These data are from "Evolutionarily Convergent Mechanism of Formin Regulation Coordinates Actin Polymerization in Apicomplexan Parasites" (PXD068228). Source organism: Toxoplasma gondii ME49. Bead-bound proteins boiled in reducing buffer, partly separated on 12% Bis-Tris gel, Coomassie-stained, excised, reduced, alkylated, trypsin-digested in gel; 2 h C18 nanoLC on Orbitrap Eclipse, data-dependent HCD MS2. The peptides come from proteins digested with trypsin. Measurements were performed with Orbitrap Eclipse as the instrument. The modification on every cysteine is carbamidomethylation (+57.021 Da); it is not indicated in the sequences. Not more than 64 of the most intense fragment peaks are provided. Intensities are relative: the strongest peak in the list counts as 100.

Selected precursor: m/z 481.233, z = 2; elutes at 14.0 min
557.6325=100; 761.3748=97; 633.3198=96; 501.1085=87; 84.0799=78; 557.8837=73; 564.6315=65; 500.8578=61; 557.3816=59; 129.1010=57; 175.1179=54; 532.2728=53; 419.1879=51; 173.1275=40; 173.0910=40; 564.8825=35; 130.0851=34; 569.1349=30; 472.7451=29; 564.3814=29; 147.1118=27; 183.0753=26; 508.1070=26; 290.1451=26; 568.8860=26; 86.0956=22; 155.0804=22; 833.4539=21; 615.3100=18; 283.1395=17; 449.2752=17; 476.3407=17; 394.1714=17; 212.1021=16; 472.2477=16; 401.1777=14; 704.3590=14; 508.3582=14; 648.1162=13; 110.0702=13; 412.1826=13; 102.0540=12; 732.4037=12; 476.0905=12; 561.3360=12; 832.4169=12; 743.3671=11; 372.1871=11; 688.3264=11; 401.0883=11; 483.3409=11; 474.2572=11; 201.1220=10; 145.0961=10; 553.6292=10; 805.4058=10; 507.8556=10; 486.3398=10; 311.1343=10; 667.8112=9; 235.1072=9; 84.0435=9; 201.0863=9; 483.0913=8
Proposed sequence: EAGATIEDR (confidence 99%)
Mods: none
Chemical formula: C38H64N12O17
Calculated monoisotopic mass: 960.4512 Da
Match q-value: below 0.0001
Taxon: Toxoplasma gondii
Neutral mass: 960.451 Da
Order taken from the database: none
Interpreted peaks:
761.3748: y7
633.3198: y5
175.1179: y1
532.2728: y4
419.1879: y3
173.0910: a2
183.0753: b2-H2O
290.1451: y2
86.0956: imm(L/I)
615.3100: y5-H2O
401.1777: y3-H2O
704.3590: y6
412.1826: b5-H2O
102.0540: a1
832.4169: y8
743.3671: y7-H2O
372.1871: y7-H2O 2+
311.1343: b4-H2O
84.0435: imm(E-H2O)
201.0863: b2